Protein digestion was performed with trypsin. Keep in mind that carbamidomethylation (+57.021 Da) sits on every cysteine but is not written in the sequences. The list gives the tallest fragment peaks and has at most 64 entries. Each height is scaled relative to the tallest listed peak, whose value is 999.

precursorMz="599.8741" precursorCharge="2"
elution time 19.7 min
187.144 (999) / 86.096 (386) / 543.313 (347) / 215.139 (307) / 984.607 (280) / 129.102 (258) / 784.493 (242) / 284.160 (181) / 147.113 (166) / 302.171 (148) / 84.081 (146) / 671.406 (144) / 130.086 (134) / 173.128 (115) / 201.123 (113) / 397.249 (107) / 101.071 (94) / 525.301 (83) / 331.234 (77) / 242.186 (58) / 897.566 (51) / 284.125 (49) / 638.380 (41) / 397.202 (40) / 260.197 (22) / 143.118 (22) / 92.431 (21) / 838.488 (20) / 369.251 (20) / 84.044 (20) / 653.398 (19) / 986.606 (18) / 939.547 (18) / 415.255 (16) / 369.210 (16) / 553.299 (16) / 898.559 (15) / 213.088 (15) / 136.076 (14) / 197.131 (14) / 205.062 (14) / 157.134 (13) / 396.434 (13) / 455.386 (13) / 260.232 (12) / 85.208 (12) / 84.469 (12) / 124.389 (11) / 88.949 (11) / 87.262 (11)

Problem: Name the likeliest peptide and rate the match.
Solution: TLSIIKPDALK
Confidence in the match: very strong
Lower-ranked matches: none

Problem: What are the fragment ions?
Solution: 147.11: y1; 260.20: y2; 331.23: y3; 543.31: y5; 671.41: y6; 784.49: y7; 984.61: y9; 215.14: b2; 302.17: b3; 415.26: b4; 939.55: b9; 129.10: y1-H2O; 130.09: y1-NH3; 242.19: y2-H2O; 525.30: y5-H2O; 653.40: y6-H2O; 197.13: b2-H2O; 284.16: b3-H2O; 187.14: a2; 173.13: int(LS-CO); 201.12: int(LS); 213.09: int(PD); 284.13: int(PDA); 397.20: int(PDAL); 84.08: imm K-NH3; 86.10: imm L/I

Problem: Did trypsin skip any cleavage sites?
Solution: Zero.

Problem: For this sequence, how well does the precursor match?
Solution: Theoretical m/z = 599.8739, thus error = +0.3 ppm.

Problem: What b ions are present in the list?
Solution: b2, b3, b4 and b9.

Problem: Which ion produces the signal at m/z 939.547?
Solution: Peak at m/z 939.547, assigned b9: the first 9 residues (TLSIIKPDA), charge 1+.